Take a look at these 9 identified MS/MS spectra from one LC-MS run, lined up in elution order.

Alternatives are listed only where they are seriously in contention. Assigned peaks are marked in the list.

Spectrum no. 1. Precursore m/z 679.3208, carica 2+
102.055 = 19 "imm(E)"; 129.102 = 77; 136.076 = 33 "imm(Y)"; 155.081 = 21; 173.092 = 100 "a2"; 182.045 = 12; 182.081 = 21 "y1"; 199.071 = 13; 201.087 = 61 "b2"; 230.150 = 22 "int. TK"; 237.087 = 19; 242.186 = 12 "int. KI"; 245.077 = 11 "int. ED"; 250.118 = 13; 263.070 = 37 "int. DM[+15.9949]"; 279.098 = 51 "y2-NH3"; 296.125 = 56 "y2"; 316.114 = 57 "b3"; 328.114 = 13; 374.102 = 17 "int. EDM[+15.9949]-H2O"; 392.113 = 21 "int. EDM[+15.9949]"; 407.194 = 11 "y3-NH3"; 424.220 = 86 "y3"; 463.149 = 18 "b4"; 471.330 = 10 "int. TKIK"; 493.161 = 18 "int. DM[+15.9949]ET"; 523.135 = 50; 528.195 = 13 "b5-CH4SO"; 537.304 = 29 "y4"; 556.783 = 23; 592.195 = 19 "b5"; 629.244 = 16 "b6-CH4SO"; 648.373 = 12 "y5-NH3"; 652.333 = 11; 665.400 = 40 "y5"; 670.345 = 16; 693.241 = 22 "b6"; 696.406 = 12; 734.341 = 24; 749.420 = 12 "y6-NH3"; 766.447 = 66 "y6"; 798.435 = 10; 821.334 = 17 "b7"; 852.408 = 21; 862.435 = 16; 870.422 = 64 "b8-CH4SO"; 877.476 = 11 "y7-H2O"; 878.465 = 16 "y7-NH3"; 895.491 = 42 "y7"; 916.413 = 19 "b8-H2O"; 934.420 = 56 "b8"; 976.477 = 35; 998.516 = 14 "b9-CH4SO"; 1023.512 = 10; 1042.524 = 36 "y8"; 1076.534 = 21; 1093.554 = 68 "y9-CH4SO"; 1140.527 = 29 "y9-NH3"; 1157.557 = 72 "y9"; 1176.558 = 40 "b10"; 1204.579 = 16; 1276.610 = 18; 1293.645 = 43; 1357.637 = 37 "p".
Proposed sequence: AEDM[+15.9949]ETKIKNY - 99%
Elemental formula: C57H92N14O22S
Mass error: +2.9 ppm
Source protein: Cytochrome c oxidase subunit 6B1 (COX6B1, P14854)
Order not shown by the fragments: A1-E2

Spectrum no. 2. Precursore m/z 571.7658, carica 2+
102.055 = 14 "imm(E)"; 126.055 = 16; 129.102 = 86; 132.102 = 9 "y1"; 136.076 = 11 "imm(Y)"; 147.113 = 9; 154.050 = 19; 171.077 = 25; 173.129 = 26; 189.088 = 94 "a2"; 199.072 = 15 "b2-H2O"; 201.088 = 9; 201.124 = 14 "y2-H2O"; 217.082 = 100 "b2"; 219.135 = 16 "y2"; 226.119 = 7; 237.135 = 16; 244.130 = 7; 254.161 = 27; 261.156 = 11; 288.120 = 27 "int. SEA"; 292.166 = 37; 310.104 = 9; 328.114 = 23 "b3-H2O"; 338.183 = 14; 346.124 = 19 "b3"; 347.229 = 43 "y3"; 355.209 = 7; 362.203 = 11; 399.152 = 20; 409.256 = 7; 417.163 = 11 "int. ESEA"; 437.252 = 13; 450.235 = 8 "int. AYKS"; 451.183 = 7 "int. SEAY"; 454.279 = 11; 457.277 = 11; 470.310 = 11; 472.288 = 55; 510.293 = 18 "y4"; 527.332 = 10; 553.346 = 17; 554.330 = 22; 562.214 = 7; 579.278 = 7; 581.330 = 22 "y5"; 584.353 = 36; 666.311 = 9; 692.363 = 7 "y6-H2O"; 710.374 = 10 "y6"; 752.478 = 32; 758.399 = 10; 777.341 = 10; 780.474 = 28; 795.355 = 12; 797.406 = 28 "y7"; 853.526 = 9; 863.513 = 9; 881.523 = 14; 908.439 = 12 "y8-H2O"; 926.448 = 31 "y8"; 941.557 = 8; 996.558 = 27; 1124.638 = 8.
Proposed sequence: SEESEAYKSL - 99%
Elemental formula: C48H75N11O21
Mass error: +2.8 ppm
Source protein: Replication termination factor 2 (RTF2, Q9BY42)
Order not shown by the fragments: S1-E2
Probable second peptide in the scan: SILRNPVTNK (2+, m/z 571.34): y1 147.113, y2 261.156, y3 362.203, b4 470.310, b5 584.353, b7 780.474, b8 881.523, y8 941.557

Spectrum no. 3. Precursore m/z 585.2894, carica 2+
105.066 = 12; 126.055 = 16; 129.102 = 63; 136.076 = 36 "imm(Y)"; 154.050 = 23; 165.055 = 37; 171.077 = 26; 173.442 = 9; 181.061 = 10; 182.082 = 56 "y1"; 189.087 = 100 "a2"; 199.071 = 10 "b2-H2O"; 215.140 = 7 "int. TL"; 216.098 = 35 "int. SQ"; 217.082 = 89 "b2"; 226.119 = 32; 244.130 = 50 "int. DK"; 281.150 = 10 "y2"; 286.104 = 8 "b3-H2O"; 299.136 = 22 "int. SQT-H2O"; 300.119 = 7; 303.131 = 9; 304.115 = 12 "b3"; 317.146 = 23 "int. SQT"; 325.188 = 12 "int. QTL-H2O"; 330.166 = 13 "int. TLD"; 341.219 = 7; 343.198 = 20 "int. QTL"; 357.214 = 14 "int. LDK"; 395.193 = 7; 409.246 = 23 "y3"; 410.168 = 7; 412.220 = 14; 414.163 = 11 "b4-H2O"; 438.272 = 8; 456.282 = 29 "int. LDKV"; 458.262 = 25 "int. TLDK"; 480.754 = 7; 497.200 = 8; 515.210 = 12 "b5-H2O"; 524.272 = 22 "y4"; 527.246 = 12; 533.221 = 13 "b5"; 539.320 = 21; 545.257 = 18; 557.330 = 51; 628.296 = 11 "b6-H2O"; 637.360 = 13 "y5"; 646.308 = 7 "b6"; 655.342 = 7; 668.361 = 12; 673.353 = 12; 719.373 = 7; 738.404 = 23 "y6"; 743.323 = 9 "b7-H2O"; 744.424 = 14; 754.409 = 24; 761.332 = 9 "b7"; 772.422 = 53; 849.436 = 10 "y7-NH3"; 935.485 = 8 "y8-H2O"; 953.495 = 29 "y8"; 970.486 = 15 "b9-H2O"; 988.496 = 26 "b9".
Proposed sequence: SESQTLDKVY - 99%
Elemental formula: C50H80N12O20
Mass error: +2.6 ppm
Source protein: Caspase-8 (CASP8, Q14790)
Order not shown by the fragments: S1-E2

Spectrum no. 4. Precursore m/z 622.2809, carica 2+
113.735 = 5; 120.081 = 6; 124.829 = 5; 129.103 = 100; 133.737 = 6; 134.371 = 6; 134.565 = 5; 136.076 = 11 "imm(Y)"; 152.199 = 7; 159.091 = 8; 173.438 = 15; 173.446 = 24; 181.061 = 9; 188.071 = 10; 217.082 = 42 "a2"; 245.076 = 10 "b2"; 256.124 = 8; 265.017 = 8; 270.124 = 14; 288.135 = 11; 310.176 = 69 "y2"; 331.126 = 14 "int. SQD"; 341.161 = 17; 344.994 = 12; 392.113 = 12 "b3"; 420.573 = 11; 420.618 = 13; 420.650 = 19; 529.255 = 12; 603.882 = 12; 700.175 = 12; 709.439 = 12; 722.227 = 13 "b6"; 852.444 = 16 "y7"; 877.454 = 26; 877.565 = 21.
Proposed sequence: DEM[+15.9949]SQDIVKY - 90%
Elemental formula: C52H82N12O21S
Mass error: +2.8 ppm
Source protein: Eukaryotic translation initiation factor 3 subunit H (EIF3H, O15372)
Order not shown by the fragments: D1-E2, S4-D6, I7-V8, K9-Y10

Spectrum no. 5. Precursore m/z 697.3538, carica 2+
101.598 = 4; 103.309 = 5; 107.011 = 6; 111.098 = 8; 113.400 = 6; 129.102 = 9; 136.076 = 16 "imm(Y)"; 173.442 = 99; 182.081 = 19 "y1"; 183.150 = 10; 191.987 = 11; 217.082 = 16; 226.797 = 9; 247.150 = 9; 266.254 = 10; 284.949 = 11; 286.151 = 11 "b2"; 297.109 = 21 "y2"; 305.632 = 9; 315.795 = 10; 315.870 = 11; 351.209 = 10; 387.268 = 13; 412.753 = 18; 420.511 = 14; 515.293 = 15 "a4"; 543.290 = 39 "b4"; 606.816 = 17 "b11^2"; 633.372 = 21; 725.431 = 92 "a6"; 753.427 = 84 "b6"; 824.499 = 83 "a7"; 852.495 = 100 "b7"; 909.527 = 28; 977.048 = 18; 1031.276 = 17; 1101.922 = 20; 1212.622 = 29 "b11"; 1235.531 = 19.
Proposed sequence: REKEPIVGSTDY - 99%
Elemental formula: C60H96N16O22
Mass error: +3.3 ppm
Source protein: Spectrin alpha chain, non-erythrocytic 1 (SPTAN1, Q13813)
Order not shown by the fragments: R1-E2, K3-E4, P5-I6, G8-T10

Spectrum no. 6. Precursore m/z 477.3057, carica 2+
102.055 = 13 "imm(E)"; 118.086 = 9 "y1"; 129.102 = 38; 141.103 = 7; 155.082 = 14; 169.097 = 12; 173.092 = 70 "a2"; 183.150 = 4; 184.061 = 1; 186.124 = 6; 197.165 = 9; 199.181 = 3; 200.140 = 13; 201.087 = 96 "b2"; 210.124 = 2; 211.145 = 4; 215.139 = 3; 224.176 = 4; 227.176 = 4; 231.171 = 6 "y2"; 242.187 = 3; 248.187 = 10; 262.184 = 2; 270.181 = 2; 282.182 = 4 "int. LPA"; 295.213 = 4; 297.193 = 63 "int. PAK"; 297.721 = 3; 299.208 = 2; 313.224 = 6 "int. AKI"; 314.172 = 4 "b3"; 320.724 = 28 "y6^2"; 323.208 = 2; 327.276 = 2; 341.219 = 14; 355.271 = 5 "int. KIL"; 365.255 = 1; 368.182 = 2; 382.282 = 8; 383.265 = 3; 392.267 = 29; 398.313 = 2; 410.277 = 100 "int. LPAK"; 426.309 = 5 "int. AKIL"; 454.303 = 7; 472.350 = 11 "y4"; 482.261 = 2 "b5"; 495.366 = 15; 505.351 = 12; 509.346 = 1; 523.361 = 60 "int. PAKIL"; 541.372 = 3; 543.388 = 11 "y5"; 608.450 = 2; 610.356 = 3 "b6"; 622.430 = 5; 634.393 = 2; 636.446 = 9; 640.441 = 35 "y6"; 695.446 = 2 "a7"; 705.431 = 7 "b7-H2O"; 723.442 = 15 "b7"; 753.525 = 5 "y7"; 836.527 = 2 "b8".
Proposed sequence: AELPAKILV - 99%
Elemental formula: C45H80N10O12
Mass error: +1.2 ppm
Source protein: Outer kinetochore KNL1 complex subunit ZWINT (ZWINT, O95229)
Order not shown by the fragments: A1-E2

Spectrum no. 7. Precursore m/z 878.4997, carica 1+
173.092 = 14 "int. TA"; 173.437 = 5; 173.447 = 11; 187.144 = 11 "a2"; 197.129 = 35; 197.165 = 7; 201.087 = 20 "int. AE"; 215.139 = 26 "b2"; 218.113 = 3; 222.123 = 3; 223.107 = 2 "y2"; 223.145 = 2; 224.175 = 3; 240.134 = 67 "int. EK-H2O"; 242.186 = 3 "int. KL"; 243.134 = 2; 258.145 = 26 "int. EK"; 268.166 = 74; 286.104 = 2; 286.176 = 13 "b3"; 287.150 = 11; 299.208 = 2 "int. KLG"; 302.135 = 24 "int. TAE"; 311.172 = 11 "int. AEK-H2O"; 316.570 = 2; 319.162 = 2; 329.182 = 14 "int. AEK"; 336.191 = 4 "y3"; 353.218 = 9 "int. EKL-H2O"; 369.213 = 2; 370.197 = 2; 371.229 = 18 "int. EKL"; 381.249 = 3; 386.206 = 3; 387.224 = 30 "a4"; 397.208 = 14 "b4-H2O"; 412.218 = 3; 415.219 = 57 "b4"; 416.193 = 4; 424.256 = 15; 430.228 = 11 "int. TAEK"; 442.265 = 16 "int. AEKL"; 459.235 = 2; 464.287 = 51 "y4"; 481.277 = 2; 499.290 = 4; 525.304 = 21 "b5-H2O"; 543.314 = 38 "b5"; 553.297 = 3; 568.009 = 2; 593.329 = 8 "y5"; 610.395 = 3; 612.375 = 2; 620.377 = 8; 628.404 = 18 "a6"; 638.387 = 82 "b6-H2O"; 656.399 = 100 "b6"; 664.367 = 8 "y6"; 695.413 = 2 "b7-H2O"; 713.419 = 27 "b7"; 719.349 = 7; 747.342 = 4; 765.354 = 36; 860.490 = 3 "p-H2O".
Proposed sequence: LTAEKLGF - 99%
Elemental formula: C41H67N9O12
Mass error: +1.7 ppm
Source protein: T-complex protein 1 subunit epsilon (CCT5, P48643)
Order not shown by the fragments: L1-T2

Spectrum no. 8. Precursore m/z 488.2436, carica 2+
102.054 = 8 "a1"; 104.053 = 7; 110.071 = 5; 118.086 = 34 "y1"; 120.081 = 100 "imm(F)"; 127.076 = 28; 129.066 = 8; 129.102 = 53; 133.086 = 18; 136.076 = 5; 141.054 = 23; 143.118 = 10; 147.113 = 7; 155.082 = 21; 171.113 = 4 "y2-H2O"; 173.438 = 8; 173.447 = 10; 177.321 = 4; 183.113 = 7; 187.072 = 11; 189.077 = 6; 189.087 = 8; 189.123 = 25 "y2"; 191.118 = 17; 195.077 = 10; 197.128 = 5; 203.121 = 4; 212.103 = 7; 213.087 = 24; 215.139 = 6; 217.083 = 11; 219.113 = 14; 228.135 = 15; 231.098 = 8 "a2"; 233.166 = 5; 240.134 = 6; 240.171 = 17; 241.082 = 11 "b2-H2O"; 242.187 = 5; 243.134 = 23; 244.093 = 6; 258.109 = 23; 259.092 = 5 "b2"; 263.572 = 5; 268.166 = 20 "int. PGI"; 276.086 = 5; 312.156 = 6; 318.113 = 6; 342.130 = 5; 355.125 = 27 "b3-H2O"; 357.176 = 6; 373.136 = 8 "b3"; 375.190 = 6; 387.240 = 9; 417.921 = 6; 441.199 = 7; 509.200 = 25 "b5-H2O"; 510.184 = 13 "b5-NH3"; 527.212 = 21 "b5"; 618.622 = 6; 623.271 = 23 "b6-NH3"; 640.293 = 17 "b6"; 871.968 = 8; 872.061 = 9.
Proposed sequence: EENPGIFAV - 99%
Elemental formula: C44H66N10O15
Mass error: +1.8 ppm
Source protein: Serine palmitoyltransferase 1 (SPTLC1, O15269)
Order not shown by the fragments: P4-G5

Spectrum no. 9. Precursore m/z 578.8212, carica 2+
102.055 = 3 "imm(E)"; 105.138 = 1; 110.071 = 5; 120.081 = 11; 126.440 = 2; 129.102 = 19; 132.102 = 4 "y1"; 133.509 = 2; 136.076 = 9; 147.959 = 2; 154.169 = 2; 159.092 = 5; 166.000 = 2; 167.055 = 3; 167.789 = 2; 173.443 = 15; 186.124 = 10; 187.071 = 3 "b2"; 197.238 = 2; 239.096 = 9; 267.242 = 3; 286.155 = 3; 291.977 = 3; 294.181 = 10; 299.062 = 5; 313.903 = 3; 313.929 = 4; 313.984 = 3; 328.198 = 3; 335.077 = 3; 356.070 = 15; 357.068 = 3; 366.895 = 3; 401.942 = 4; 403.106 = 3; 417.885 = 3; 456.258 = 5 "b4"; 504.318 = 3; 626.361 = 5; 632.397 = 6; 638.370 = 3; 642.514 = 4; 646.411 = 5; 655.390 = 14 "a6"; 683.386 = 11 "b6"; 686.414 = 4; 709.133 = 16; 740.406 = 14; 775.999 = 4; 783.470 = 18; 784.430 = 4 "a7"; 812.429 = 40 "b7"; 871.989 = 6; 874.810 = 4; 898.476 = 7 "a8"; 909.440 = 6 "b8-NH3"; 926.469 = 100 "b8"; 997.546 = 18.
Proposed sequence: GEIRNLENVI - 99%
Elemental formula: C49H85N15O17
Mass error: +2.6 ppm
Source protein: Protein fantom (RPGRIP1L, Q68CZ1)
Order not shown by the fragments: G1-E2, I3-R4, N5-L6

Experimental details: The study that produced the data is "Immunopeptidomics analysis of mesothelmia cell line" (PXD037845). Sample: Homo sapiens. HLA class I immunopeptidome of a patient-derived epithelioid mesothelioma cell line, explored to find candidate tumor antigens (cancer testis antigens, endogenous retrovirus-derived and modified peptides) for vaccines. HLA-I peptides were immunoprecipitated from one cell line and fractionated into 10 pooled RP-HPLC fractions, each analysed by LC-MS/MS. Cryomilled cells lysed in IGEPAL buffer; HLA-I complexes captured with W6/32 antibody, eluted with 10% acetic acid, RP-HPLC fractionated into 48 fractions concatenated to 10; nanoLC C18 Orbitrap Fusion DDA, HCD, no enzyme. Take into account that no protease digestion was applied to these peptides. The mass spectrometer used for acquisition was Orbitrap Fusion.